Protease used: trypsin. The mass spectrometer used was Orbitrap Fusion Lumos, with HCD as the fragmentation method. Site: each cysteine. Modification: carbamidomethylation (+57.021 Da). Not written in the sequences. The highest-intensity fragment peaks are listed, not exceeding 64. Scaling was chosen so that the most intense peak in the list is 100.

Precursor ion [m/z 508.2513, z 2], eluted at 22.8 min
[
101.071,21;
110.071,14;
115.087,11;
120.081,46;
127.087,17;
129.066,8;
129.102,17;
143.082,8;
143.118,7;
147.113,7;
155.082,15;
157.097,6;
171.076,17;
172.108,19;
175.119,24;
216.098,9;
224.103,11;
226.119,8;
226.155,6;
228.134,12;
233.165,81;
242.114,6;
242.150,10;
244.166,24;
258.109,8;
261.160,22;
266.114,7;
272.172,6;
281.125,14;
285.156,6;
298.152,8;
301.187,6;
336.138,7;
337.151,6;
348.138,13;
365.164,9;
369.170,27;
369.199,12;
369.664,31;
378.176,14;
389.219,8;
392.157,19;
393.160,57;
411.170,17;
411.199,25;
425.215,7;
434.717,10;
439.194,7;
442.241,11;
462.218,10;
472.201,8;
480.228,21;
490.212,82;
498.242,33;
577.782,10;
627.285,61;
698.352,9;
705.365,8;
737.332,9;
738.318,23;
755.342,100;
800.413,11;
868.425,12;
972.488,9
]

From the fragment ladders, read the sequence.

The 2+ precursor at m/z 508.2513 corresponds to a neutral mass of 1014.488 Da.

Starting from water plus a proton (19.018), the y series reads from the C-terminus:
y1 175.119: +156.101 = R
y3 369.199: +194.080 = a gap (could be G + H, in either order)
y4 498.242: +129.043 = maybe E
y5 627.285: +129.043 = E
y6 755.342: +128.057 = Q
y7 868.425: +113.083 = L/I
Last y ion to MH+: 147.07 = F

We read the b series from the N-terminus, starting from a proton (1.007):
b2 261.160: +260.153 = a gap (could be F + L/I, in either order)
b3 389.219: +128.059 = Q

Reading, N- to C-terminus: FLQE<129.043><194.080>R (unresolved stretches are given as masses). L is written for L/I.

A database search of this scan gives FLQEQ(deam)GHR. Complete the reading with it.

Q(deam) weighs 129.043, for the gap of 129.043.
GH weighs 194.080, for the gap of 194.080.
Whole peptide: calculated 1014.488 Da, measured 1014.488.

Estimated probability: 99%
Peaks accounted for: y1 = 175.119, y3 = 369.199, y4 = 498.242, y5 = 627.285, y6 = 755.342, y6^2 = 378.176, y7 = 868.425, y7^2 = 434.717, b2 = 261.160, b3 = 389.219, y4-H2O = 480.228, y6-H2O = 737.332, y6-NH3 = 738.318, y6-H2O^2 = 369.170, y6-NH3^2 = 369.664, a2 = 233.165, internal-LQ = 242.150, internal-QE = 258.109, immonium Q = 101.071, immonium H = 110.071, immonium F = 120.081